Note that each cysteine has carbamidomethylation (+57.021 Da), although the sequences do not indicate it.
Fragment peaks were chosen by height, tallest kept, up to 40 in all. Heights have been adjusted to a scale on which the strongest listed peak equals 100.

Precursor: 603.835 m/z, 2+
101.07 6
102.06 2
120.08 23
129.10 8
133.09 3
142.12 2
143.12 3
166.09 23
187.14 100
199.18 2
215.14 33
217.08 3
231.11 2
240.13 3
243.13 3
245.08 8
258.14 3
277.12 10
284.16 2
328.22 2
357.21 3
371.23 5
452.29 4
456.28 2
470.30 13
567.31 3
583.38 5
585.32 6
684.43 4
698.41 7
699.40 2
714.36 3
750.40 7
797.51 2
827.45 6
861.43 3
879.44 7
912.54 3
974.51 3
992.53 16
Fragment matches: 166.09 (y1+) | 750.40 (y6+) | 879.44 (y7+) | 992.53 (y8+) | 215.14 (b2+) | 328.22 (b3+) | 684.43 (b6+) | 797.51 (b7+) | 912.54 (b8+) | 277.12 (y2-H2O+) | 861.43 (y7-H2O+) | 974.51 (y8-H2O+) | 187.14 (a2+) | 217.08 (DE-CO internal) | 240.13 (EK-H2O internal) | 243.13 (LE internal) | 245.08 (DE internal) | 258.14 (EK internal) | 357.21 (EKV internal) | 371.23 (LEK internal) | 456.28 (KVLD internal) | 470.30 (LEKV internal) | 102.06 (imm(E)) | 120.08 (imm(F))
Plausible peptides: {"TLLEKVLDEF": "almost certain, 99%"}
PTMs: none; Elemental formula: C56H91N11O18; Share of listed intensity explained: 81%; Bond coverage: 7 of 9; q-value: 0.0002; Protein: Synaptobrevin homolog YKT6 (YKT6, O15498); Position in protein: 92-101; Organism: Homo sapiens; Order taken from the database: T1-L2, K5-V6

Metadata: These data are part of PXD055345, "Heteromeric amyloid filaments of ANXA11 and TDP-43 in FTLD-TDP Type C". Species: Homo sapiens. Sample conditions: material: prefrontal cortex, sarkosyl-insoluble filament extract; clinical group: FTLD-TDP type C; extract: sarkosyl-insoluble, chymotrypsin digest; fraction: 3. The digest was prepared with chymotrypsin. MS/MS on Q Exactive Plus, fragmentation by HCD.